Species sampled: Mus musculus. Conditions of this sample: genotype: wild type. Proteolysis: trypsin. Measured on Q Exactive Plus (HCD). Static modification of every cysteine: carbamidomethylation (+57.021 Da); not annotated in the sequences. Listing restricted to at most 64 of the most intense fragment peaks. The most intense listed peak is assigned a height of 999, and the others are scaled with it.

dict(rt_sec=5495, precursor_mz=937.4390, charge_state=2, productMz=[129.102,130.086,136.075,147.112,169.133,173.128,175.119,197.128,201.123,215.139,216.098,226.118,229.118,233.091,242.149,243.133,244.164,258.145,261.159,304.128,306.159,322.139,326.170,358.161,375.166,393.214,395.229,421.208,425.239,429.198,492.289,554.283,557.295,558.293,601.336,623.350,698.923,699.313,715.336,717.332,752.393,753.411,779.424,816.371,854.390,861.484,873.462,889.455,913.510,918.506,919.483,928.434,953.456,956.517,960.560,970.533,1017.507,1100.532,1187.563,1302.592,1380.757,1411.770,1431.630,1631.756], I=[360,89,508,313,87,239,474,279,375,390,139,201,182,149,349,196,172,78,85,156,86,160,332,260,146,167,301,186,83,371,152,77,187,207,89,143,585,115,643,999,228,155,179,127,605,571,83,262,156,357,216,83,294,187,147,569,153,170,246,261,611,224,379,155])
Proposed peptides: {"EITVEDSFVHPANEMR": "99%"}
Molecular formula: C80H124N22O28S; Calculated monoisotopic mass: 1872.8676 Da; Backbone bonds with an ion: 10 of 15; Protein match: Leucine-rich repeat-containing protein 7 (Lrrc7, Q80TE7); Protein positions: 623-638; Order not fixed by the main ion series: E1-I2, T3-V4, P11-E14
Marked peaks: 175.119 (y1), 215.139 (a2), 243.133 (b2), 306.159 (y2), 326.170 (b3-H2O), 425.239 (b4-H2O), 554.283 (b5-H2O), 699.313 (y6-H2O), 717.332 (y6), 816.371 (y14^2+), 854.390 (y7), 928.434 (p-H2O^2+), 953.456 (y8), 1100.532 (y9), 1187.563 (y10), 1302.592 (y11), 1431.630 (y12), 1631.756 (y14)